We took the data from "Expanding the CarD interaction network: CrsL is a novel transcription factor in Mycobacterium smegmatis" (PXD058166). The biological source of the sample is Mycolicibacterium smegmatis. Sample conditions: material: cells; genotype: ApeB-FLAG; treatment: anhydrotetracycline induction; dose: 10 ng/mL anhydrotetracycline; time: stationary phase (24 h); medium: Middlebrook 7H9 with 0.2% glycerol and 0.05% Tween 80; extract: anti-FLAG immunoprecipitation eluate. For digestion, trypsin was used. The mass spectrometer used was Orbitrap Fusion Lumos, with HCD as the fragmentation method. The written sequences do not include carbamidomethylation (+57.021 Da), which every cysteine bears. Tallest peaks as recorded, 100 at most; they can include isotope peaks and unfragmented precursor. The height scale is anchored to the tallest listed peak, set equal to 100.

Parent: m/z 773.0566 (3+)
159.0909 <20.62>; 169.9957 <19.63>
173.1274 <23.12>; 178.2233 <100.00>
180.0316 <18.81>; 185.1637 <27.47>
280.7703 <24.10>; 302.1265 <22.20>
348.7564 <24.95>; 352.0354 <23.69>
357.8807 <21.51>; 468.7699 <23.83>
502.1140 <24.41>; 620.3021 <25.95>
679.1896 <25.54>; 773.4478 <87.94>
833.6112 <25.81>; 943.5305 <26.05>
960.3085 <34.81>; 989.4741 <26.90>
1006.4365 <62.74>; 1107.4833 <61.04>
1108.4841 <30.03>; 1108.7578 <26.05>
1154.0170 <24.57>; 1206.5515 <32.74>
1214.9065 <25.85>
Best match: QLVGDGLVDTIVTGDDVSDTAAR (prob. 60%)
Observed mass: 2316.148 Da
Peak labels:
ion	m/z
y6	620.3021
y10	1006.4365
y11	1107.4833
y11 13C	1108.4841
y12	1206.5515